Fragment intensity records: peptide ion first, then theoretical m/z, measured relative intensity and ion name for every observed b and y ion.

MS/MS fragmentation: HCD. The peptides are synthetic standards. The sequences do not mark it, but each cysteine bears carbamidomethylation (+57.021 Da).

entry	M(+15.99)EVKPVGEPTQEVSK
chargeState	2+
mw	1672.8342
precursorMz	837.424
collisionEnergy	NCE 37
mass/charge	I(rel)	Ion
147.113	0.330	y1
234.145	0.420	y2
277.085	0.760	b2
333.213	0.180	y3
376.154	1.000	b3
462.256	0.190	y4
492.247	0.040	b9^2+
504.249	0.040	b4
585.804	0.040	y11^2+
590.314	0.070	y5
606.800	0.030	b11^2+
649.851	0.090	y12^2+
671.321	0.020	b12^2+
691.362	0.070	y6
700.370	0.060	b6
788.415	0.620	y7
886.434	0.180	b8
917.457	0.040	y8
974.479	0.280	y9
1073.547	0.090	y10
1084.534	0.050	b10
1170.600	0.870	y11
1298.695	0.120	y12

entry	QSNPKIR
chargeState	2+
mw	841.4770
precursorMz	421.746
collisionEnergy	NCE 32
mass/charge	I(rel)	Ion
175.119	0.510	y1
216.098	0.090	b2
257.179	0.450	y4^2+
288.203	0.280	y2
416.298	0.220	y3
513.351	1.000	y4
627.394	0.380	y5
714.426	0.280	y6

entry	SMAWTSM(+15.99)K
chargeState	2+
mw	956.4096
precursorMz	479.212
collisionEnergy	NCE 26
mass/charge	I(rel)	Ion
147.113	0.040	y1
219.080	0.500	b2
290.117	0.170	b3
294.148	0.040	y2
334.657	0.020	y5^2+
370.176	0.030	y6^2+
381.180	0.120	y3
435.696	0.030	y7^2+
476.196	0.020	b4
482.228	0.380	y4
668.307	0.430	y5
739.344	1.000	y6
870.385	0.020	y7

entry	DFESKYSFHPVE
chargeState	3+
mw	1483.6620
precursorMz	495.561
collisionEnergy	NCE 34
mass/charge	I(rel)	Ion
148.060	1.000	y1
247.129	0.080	y2
263.103	0.290	b2
344.182	0.550	y3
392.145	0.030	b3
481.241	0.100	y4
503.753	0.060	y8^2+
547.269	0.160	y9^2+
571.251	0.030	b9^2+
611.791	0.140	y10^2+
628.309	0.030	y5
685.325	0.020	y11^2+
715.341	0.130	y6
878.404	0.160	y7
1004.436	0.010	b8
1006.499	0.020	y8
1141.495	0.010	b9

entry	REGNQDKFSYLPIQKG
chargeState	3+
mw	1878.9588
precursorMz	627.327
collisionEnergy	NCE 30
mass/charge	I(rel)	Ion
204.134	0.758	y2
271.668	0.061	y5^2+
286.151	0.091	b2
332.193	0.212	y3
457.215	0.182	b4
488.236	0.424	b8^2+
531.752	0.151	b9^2+
542.330	1.000	y5
585.274	0.242	b5
613.283	0.333	b10^2+
655.414	0.242	y6
669.826	0.667	b11^2+
700.301	0.758	b6
718.352	0.333	b12^2+
774.894	0.333	b13^2+
818.477	0.091	y7
828.396	0.273	b7
838.923	0.212	b14^2+
905.509	0.303	y8
1052.578	0.212	y9
1338.644	0.091	b11

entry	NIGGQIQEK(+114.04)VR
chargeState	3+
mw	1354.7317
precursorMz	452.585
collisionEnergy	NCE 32
mass/charge	I(rel)	Ion
175.119	0.190	y1
228.134	0.170	b2
274.187	0.210	y2
285.156	0.020	b3
342.177	0.010	b4
387.217	0.040	y5^2+
443.759	0.040	y6^2+
470.236	0.060	b5
507.788	0.060	y7^2+
516.325	0.340	y3
536.299	0.020	y8^2+
564.810	0.030	y9^2+
583.320	0.030	b6
645.368	0.780	y4
773.426	1.000	y5
886.510	0.410	y6
1014.569	0.020	y7

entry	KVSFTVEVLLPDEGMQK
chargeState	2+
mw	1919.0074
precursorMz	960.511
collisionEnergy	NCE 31
mass/charge	I(rel)	Ion
147.113	0.050	y1
228.171	0.060	b2
275.171	0.090	y2
315.203	0.050	b3
406.212	0.040	y3
462.271	0.050	b4
463.233	0.150	y4
563.319	0.040	b5
592.276	0.290	y5
662.387	0.100	b6
707.303	0.040	y6
791.430	0.100	b7
804.356	1.000	y7
890.498	0.180	b8
917.440	0.320	y8
1003.582	0.220	b9
1030.524	0.280	y9
1116.666	0.230	b10
1129.592	0.170	y10
1258.635	0.230	y11
1357.703	0.110	y12
1458.751	0.120	y13
1605.819	0.040	y14
1645.851	0.030	b15
1692.851	0.070	y15

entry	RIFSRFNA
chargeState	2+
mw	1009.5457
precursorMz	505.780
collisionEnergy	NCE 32
mass/charge	I(rel)	Ion
204.098	0.195	y2
270.192	0.149	b2
330.701	0.736	b5^2+
404.235	0.126	b6^2+
417.261	0.310	b3
461.256	0.379	b7^2+
504.293	0.172	b4
594.299	0.115	y5
741.368	0.988	y6
854.452	1.000	y7

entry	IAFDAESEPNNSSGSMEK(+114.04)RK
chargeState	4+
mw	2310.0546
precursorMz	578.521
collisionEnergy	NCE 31
mass/charge	I(rel)	Ion
147.113	0.050	y1
185.128	0.110	b2
332.197	0.010	b3
446.737	0.020	y6^2+
447.224	0.050	b4
475.248	0.060	y7^2+
483.569	0.540	y12^3+
518.261	0.050	b5
518.764	0.130	y8^2+
545.352	0.030	y3
562.280	0.170	y9^2+
619.301	0.230	y10^2+
647.304	0.040	b6
676.323	0.260	y11^2+
724.849	1.000	y12^2+
734.336	0.030	b7
789.370	0.030	y13^2+
805.435	0.020	y5
832.886	0.080	y14^2+
863.378	0.020	b8
892.467	0.020	y6
897.408	0.030	y15^2+
932.926	0.030	y16^2+
949.488	0.030	y7
990.440	0.020	y17^2+
1036.520	0.040	y8
1123.552	0.020	y9
1237.595	0.020	y10

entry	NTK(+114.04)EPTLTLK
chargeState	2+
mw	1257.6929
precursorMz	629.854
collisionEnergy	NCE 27
mass/charge	I(rel)	Ion
147.113	0.190	y1
216.098	0.140	b2
260.197	0.110	y2
361.245	0.140	y3
458.236	0.250	b3
474.329	0.050	y4
522.308	0.470	y8^2+
572.832	0.780	y9^2+
575.376	0.020	y5
587.278	0.150	b4
672.429	1.000	y6
785.379	0.030	b6
801.472	0.660	y7
898.463	0.040	b7
999.511	0.040	b8
1043.609	0.420	y8
1112.595	0.050	b9